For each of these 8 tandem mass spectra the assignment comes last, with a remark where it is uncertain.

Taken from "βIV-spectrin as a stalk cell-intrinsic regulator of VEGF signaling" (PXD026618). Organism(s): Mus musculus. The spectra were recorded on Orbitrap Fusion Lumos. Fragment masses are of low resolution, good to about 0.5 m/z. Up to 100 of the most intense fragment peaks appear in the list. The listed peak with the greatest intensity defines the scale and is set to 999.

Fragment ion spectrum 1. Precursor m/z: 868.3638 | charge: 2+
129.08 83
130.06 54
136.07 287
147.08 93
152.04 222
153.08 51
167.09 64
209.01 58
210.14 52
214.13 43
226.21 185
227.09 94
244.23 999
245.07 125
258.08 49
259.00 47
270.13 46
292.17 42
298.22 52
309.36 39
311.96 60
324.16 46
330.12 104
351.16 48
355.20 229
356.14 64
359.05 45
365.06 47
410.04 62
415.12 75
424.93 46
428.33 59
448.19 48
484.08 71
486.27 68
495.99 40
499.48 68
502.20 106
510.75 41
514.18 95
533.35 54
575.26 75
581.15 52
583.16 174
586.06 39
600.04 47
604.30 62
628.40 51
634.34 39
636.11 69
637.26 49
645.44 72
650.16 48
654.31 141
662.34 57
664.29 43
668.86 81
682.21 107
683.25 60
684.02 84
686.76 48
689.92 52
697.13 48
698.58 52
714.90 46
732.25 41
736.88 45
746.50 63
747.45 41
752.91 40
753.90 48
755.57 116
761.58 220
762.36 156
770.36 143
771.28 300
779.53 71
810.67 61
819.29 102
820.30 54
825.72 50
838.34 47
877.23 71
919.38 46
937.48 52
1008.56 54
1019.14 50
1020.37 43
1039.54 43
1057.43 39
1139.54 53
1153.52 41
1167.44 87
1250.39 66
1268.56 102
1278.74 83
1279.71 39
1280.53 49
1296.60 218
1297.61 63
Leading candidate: EREVS[Phospho]VSSVT[Phospho]EEPK
Conf.: moderate, 65%
Other contenders: EREVS[Phospho]VSS[Phospho]VTEEPK (very weak, 15%); EREVS[Phospho]VS[Phospho]SVTEEPK (very weak, 15%)
Protein's organism: Mus musculus
Labelled peaks under the best match: 129.08 y1-H2O | 147.08 y1 | 226.21 y2-H2O | 244.23 y2 | 258.08 a2 | 355.20 y3-H2O | 415.12 b3 | 486.27 a4 | 502.20 y4 | 514.18 b4 | 583.16 b5-H3PO4 | 664.29 b5-NH3 | 682.21 b6-H3PO4 or b11++ | 771.28 y7-H3PO4 | 819.29 prec-H3PO4++

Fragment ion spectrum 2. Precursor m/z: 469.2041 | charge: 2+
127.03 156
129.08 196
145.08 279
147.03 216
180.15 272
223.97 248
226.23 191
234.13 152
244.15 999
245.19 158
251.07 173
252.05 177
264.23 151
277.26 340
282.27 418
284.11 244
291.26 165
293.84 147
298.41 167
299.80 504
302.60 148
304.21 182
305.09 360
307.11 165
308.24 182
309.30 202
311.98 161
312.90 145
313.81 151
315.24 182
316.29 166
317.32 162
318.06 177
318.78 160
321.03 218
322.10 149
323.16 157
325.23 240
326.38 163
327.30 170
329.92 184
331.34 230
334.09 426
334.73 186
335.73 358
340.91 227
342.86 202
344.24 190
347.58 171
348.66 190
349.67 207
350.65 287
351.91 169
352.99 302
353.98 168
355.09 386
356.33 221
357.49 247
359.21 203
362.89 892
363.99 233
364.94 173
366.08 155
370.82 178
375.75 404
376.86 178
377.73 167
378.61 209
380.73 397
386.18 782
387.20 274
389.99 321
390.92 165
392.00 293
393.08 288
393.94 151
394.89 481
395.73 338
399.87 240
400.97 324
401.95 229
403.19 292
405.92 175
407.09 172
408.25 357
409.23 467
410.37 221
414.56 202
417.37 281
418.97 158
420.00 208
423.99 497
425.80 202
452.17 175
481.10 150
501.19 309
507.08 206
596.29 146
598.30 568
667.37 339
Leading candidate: ATS[Phospho]PDAAPK
Conf.: strong, 85%
Other contenders: AT[Phospho]SPDAAPK (very weak, 10%)
Modifications: phosphorylation on S3
Molecular formula: C36H61N10O17P
Theoretical neutral mass: 936.3954 Da
Matched intensity: 19%
Protein's organism: Mus musculus
Labelled peaks under the best match: 145.08 a2 | 147.03 y1 | 244.15 y2 | 299.80 y6++ | 311.98 a3 | 315.24 y3 | 386.18 y4 | 387.20 y4 iso1 | 501.19 y5 | 596.29 b7-H3PO4 | 598.30 y6 | 667.37 y7-H3PO4

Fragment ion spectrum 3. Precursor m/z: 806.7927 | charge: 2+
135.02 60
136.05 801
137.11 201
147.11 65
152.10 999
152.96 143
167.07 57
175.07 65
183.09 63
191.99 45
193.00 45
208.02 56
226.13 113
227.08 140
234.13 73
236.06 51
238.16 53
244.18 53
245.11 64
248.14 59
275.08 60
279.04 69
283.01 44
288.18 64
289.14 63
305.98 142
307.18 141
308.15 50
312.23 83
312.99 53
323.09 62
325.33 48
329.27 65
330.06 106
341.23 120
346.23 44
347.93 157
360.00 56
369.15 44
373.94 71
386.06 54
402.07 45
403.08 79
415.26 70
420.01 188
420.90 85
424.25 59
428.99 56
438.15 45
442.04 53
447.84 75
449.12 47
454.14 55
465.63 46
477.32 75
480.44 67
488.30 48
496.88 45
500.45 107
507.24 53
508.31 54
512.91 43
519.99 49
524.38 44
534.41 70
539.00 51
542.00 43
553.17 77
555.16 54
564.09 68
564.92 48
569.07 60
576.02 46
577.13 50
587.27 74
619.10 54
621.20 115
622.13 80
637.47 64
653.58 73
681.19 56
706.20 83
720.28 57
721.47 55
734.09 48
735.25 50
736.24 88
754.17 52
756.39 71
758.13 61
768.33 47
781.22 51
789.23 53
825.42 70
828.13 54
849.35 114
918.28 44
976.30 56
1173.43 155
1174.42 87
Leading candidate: SSPS[Phospho]TGS[Phospho]LDSGNESK
Conf.: weak, 45%
Other contenders: SS[Phospho]PSTGS[Phospho]LDSGNESK (very weak, 25%); S[Phospho]SPSTGS[Phospho]LDSGNESK (very weak, 10%); SSPS[Phospho]T[Phospho]GSLDSGNESK (very weak, 5%); something unlisted (very weak, 15%)
Protein's organism: Mus musculus
Labelled peaks under the best match: 175.07 b2 | 234.13 y2 | 244.18 a3 | 341.23 b4-H3PO4 | 442.04 b5-H3PO4 | 477.32 y4 | 569.07 a6 | 621.20 y6 | 736.24 y7 | 849.35 y8 | 918.28 y9-H3PO4

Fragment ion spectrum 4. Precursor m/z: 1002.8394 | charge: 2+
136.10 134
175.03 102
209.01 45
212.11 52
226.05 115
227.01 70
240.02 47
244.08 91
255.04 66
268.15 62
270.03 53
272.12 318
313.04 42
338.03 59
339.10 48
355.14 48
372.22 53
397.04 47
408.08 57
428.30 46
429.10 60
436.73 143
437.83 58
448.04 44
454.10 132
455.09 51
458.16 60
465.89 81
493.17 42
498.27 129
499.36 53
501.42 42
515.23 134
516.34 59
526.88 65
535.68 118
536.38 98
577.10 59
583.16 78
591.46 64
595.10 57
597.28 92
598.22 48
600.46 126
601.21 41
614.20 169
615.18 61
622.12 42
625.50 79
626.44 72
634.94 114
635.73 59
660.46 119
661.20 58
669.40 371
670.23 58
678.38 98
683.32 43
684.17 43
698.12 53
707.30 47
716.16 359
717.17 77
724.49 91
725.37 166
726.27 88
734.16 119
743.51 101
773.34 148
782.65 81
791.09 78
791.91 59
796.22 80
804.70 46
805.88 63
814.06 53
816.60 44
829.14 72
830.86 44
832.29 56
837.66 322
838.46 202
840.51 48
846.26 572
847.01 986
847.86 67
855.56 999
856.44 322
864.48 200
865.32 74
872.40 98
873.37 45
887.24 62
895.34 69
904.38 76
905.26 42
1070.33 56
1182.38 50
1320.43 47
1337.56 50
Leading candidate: no confident match

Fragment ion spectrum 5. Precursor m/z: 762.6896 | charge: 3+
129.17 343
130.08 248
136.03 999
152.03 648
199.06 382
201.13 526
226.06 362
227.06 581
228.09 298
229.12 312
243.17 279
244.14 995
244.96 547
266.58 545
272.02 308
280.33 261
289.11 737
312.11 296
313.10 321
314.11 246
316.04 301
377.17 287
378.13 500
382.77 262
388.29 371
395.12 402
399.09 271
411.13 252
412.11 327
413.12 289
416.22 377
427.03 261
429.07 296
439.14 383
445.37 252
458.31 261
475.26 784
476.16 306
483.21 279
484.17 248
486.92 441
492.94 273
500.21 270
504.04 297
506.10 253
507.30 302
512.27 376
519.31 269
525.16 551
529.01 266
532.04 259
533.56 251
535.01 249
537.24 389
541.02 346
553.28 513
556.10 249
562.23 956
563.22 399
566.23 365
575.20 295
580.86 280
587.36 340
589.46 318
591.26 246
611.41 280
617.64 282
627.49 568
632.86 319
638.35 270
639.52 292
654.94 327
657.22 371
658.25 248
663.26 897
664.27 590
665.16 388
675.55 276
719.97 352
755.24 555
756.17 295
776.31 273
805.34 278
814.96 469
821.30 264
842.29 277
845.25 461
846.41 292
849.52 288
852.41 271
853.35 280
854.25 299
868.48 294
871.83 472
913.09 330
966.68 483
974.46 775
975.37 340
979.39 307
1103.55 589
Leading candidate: ENVSLLAEDLEES[Phospho]LTSSVGGR at M+1
Conf.: weak, 55%
Other contenders: ENVS[Phospho]LLAEDLEESLTSSVGGR at M+1 (weak, 45%)
Protein's organism: Mus musculus
Labelled peaks under the best match: 226.06 b2-H2O | 244.14 b2 | 289.11 y3 | 388.29 y4 | 475.26 y5 | 476.16 y5 iso1 | 562.23 y6 | 563.22 y6 iso1 | 638.35 b6-H2O | 663.26 y7 | 755.24 b13++ | 776.31 y8 | 853.35 b15-H2O++ | 871.83 y16++

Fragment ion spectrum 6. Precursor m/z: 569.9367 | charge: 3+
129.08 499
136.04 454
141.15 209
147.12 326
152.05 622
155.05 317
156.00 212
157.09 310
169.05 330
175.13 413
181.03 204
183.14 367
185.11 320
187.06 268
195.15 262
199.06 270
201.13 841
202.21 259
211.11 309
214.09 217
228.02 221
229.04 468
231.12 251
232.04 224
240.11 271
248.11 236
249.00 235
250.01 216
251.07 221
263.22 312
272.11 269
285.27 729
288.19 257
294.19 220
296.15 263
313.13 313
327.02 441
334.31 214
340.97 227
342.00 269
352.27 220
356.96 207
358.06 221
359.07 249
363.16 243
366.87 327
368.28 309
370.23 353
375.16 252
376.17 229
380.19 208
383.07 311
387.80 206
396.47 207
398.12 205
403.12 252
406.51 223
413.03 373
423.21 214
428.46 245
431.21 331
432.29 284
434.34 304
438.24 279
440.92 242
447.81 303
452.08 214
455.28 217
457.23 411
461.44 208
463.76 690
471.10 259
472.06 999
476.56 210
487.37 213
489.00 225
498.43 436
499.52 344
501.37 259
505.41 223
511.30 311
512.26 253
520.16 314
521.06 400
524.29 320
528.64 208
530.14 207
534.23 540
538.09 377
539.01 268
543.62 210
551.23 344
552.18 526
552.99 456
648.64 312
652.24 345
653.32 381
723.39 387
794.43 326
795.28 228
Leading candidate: VEVESGGSAAAT[Phospho]PPLSR
Conf.: moderate, 65%
Other contenders: VEVESGGSAAATPPLS[Phospho]R (very weak, 25%); VEVESGGS[Phospho]AAATPPLSR (very weak, 5%)
Protein's organism: Mus musculus
Labelled peaks under the best match: 157.09 y1-H2O | 175.13 y1 | 201.13 a2 | 229.04 b2 | 375.16 y3 | 457.23 b4 | 472.06 y4

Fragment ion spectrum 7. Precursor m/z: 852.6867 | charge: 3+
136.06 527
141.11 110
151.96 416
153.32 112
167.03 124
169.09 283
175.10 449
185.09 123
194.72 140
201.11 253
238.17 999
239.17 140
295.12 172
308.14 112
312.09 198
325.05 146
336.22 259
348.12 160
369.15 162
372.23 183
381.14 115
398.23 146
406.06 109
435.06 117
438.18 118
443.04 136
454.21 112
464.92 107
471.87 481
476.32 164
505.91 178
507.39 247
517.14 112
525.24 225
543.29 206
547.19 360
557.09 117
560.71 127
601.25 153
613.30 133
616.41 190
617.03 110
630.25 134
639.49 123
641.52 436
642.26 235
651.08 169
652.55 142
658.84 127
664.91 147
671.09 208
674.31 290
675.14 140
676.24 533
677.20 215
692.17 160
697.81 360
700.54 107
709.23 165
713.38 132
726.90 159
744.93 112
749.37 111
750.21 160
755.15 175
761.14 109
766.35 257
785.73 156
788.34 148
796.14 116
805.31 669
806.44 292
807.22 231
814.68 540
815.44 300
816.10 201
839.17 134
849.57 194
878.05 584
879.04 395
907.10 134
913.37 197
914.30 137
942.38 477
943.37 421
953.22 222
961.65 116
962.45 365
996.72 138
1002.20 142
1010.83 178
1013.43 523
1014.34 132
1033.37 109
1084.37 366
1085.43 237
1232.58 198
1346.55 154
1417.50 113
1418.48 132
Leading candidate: ISPAS[Phospho]PAGS[Phospho]PNADFAAHEESLGDR
Conf.: strong, 90%
Other contenders: IS[Phospho]PASPAGS[Phospho]PNADFAAHEESLGDR (very weak, 5%)
Modifications: phosphorylation on S5 and phosphorylation on S9
Molecular formula: C101H156N30O44P2
Theoretical neutral mass: 2555.0367 Da
Matched intensity: 39%
Protein's organism: Mus musculus
Labelled peaks under the best match: 175.10 y1 | 201.11 b2 | 369.15 b4 | 438.18 b5-H3PO4 | 471.87 y8++ | 507.39 y9++ | 547.19 y5 | 616.41 y11++ | 676.24 y6 | 677.20 y6 iso1 | 709.23 y13++ | 766.35 y14++ | 788.34 y7-NH3 | 805.31 y7 | 806.44 y7 iso1 | 814.68 y15++ | 849.57 y16-H3PO4++ | 878.05 y17-H3PO4++ | 913.37 y18-H3PO4++ | 942.38 y8 | 962.45 y18++ | 1010.83 y19++ | 1013.43 y9 | 1014.34 y9 iso1 | 1084.37 y10 | 1085.43 y10 iso1 | 1346.55 y12 | 1417.50 y13

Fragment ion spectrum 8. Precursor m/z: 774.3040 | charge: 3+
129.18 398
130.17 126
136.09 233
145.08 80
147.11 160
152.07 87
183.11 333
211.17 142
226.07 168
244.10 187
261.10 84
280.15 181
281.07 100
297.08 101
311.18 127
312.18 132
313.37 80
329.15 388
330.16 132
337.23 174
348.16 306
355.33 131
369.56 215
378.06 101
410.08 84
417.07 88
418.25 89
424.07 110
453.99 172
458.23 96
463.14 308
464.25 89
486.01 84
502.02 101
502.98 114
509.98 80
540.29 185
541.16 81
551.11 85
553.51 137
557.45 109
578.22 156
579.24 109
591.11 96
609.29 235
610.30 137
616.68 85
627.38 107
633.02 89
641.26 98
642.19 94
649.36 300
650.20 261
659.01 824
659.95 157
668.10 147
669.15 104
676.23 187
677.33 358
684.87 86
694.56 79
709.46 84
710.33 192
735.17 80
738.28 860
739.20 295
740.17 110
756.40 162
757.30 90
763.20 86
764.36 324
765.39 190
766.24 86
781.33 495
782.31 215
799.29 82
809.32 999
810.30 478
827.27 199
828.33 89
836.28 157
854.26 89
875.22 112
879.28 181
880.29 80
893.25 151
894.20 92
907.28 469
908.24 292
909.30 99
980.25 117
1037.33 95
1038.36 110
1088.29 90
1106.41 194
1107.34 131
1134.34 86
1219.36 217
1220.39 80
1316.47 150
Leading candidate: TARPNS[Phospho]EAPLS[Phospho]GSEDADDSNK
Conf.: strong, 90%
Other contenders: TARPNS[Phospho]EAPLSGS[Phospho]EDADDSNK (very weak, 5%)
Modifications: phosphorylation on S6 and phosphorylation on S11
Molecular formula: C85H139N27O45P2
Theoretical neutral mass: 2319.8894 Da
Matched intensity: 48%
Protein's organism: Mus musculus
Labelled peaks under the best match: 145.08 a2 | 147.11 y1 | 244.10 y2-NH3 | 261.10 y2 | 311.18 b3-H2O | 312.18 b3-NH3 | 329.15 b3 | 348.16 y3 | 463.14 y4 | 464.25 y4 iso1 | 540.29 b5 | 541.16 b5 iso1 | 578.22 y5 | 609.29 b6-H3PO4 | 649.36 y6 | 659.01 y12++ or y13-H3PO4++ | 694.56 y14-H3PO4++ | 738.28 b7-H3PO4 | 739.20 b7-H3PO4 iso1 | 764.36 y7 | 765.39 y7 iso1 | 809.32 b8-H3PO4 | 810.30 b8-H3PO4 iso1 | 836.28 b7 | 893.25 y8 | 894.20 y8 iso1 | 907.28 b8 | 908.24 b8 iso1 | 980.25 y9 | 1037.33 y10 | 1106.41 y11-H3PO4 | 1107.34 y11-H3PO4 iso1